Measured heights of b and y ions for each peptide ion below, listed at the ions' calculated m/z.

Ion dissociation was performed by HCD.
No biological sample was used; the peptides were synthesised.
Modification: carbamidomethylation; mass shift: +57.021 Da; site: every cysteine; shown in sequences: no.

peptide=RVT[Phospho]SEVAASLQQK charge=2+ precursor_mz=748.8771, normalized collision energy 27
147.113	220	y1
256.177	270	b2
275.171	500	y2
403.230	310	y3
437.191	320	b3
447.708	70	b8²⁺
491.224	90	b9²⁺
516.314	210	y4
524.223	70	b4
603.346	390	y5
653.265	240	b5
674.383	320	y6
675.824	100	b12²⁺
745.420	380	y7
752.334	519	b6
823.371	400	b7
844.489	260	y8
894.408	490	b8
973.531	160	y9
981.440	140	b9
1060.563	999	y10
1094.524	190	b10
1222.583	569	b11
1241.577	60	y11
1350.641	200	b12

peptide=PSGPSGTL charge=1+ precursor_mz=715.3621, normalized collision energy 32
185.092	210	b2
242.114	529	b3
339.166	70	b4
426.198	270	b5
474.256	909	y5
483.220	160	b6
531.277	999	y6
584.267	330	b7
618.309	280	y7

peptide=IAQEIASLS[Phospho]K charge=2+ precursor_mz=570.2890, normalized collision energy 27
147.113	250	y1
185.128	999	b2
313.187	599	b3
314.111	130	y2
442.230	360	b4
478.228	310	y8²⁺
514.227	370	y4
555.314	130	b5
585.264	639	y5
698.348	490	y6
827.391	539	y7
1026.487	649	y9

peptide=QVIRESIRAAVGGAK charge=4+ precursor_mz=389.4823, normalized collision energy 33
138.089	70	y3²⁺
147.113	999	y1
166.600	50	y4²⁺
216.134	30	y5²⁺
218.150	250	y2
228.134	40	b2
249.163	30	b4²⁺
275.171	170	y3
332.193	599	y4
365.222	40	y8²⁺
405.570	430	y12³⁺
413.743	20	b7²⁺
421.764	80	y9²⁺
431.261	170	y5
443.265	430	y13³⁺
446.593	20	b13³⁺
465.280	130	y10²⁺
470.272	130	b14³⁺
476.288	160	y14³⁺
502.298	40	y6
527.312	90	b9²⁺
529.801	60	y11²⁺
562.830	20	b10²⁺
573.336	50	y7
626.362	20	b5
640.875	50	b12²⁺
669.386	40	b13²⁺
704.905	40	b14²⁺
982.579	20	b8

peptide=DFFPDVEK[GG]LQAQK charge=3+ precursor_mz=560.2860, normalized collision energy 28
147.113	220	y1
263.103	280	b2
275.171	20	y2
346.208	50	y3
410.171	40	b3
415.248	10	y6²⁺
474.267	40	y4
529.304	30	y8²⁺
586.817	40	y9²⁺
587.351	60	y5
635.344	999	y10²⁺
708.878	779	y11²⁺
782.412	220	y12²⁺
829.489	50	y6
958.532	40	y7
1057.600	30	y8
1172.627	40	y9

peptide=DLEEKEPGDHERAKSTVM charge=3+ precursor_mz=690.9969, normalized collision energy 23
529.774	500	y9²⁺
664.325	999	y12²⁺

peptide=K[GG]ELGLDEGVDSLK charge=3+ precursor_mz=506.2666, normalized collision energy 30
147.113	120	y1
260.197	90	y2
271.650	10	b4²⁺
281.166	30	y5²⁺
328.192	10	b5²⁺
347.229	200	y3
372.188	170	b2
385.706	40	b6²⁺
431.711	20	y8²⁺
450.227	20	b7²⁺
462.256	569	y4
485.272	170	b3
528.272	10	b9²⁺
542.293	509	b4
561.324	190	y5
618.346	999	y6
655.377	350	b5
747.388	290	y7
770.404	310	b6
862.415	250	y8
899.447	20	b7
956.468	60	b8
975.499	10	y9
1032.521	20	y10

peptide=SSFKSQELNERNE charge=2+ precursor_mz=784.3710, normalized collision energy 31
148.060	130	y1
175.071	50	b2
262.103	30	y2
322.140	20	b3
418.204	150	y3
450.235	80	b4
537.267	130	b5
547.247	90	y4
623.805	330	y10²⁺
653.823	50	b11²⁺
661.290	260	y5
665.325	80	b6
697.339	240	y11²⁺
710.844	80	b12²⁺
740.855	40	y12²⁺
774.374	270	y6
794.368	40	b7
903.417	260	y7
907.452	50	b8
1031.475	270	y8
1118.507	999	y9
1246.602	130	y10
1393.671	30	y11

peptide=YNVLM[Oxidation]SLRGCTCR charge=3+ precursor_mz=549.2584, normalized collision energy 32
175.119	81	y1
278.114	823	b2
377.182	108	b3
405.179	40	y6²⁺
436.197	27	y3
461.721	54	y7²⁺
490.266	13	b4
505.237	338	y8²⁺
578.755	770	y9²⁺
635.297	999	y10²⁺
684.831	999	y11²⁺
724.333	13	b6
741.852	661	y12²⁺

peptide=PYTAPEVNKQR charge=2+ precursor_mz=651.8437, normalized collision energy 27
175.119	30	y1
261.123	270	b2
303.178	20	y2
362.171	280	b3
433.208	230	b4
435.743	140	y7²⁺
471.262	60	y8²⁺
521.786	230	y9²⁺
530.261	10	b5
603.317	150	y10²⁺
644.384	50	y5
773.426	30	y6
870.479	999	y7
941.516	210	y8
1042.564	390	y9
1205.627	60	y10

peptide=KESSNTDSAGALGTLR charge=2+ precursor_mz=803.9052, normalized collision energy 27
175.119	222	y1
258.145	185	b2
345.177	111	b3
389.251	74	y3
432.209	74	b4
446.272	278	y4
546.252	111	b5
559.356	185	y5
630.393	92	y6
647.299	130	b6
675.336	37	y14²⁺
687.415	444	y7
739.858	111	y15²⁺
758.452	259	y8
762.326	611	b7
845.484	999	y9
849.358	55	b8
920.396	148	b9
960.511	462	y10
977.417	55	b10
1048.454	92	b11
1061.559	351	y11
1161.538	259	b12
1175.601	278	y12
1218.560	55	b13
1262.634	278	y13
1319.607	37	b14
1349.666	906	y14
1432.691	92	b15
1478.708	444	y15

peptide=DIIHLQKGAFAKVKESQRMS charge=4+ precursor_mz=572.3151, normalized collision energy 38
106.050	666	y1
229.118	761	b2
240.134	476	b4²⁺
342.202	48	b3
393.191	95	y3
433.213	333	y7²⁺
479.261	428	b4
521.250	238	y4
546.795	285	y9²⁺
582.314	333	y10²⁺
592.345	238	b5
603.333	523	y16³⁺
608.282	761	y5
649.019	856	y17³⁺
655.848	238	y11²⁺
686.714	476	y18³⁺
691.366	238	y12²⁺
719.877	904	y13²⁺
737.325	999	y6
783.925	476	y14²⁺
847.954	285	y15²⁺
865.420	951	y7
904.496	476	y16²⁺
964.488	523	y8
1092.583	190	y9

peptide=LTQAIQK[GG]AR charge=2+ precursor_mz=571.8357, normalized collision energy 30
175.119	130	y1
215.139	180	b2
246.156	170	y2
308.680	30	y4²⁺
343.198	130	b3
365.222	40	y5²⁺
400.741	10	y6²⁺
414.235	340	b4
464.770	190	y7²⁺
488.294	310	y3
515.294	260	y8²⁺
527.319	60	b5
616.353	909	y4
729.437	719	y5
800.474	999	y6
897.515	20	b7
928.532	569	y7
968.552	10	b8
1029.580	80	y8

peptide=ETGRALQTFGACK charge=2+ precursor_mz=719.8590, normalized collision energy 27
147.113	300	y1
231.098	40	b2
307.143	999	y2
378.181	240	y3
429.227	40	b8²⁺
435.202	460	y4
444.220	80	b4
515.257	40	b5
531.272	100	b10²⁺
582.270	280	y5
604.814	140	y11²⁺
628.341	190	b6
646.806	80	b12²⁺
655.338	659	y12²⁺
683.318	350	y6
756.400	360	b7
811.377	110	y7
857.448	250	b8
924.461	80	y8
995.498	120	y9
1004.516	440	b9
1061.537	250	b10
1132.575	839	b11
1292.605	300	b12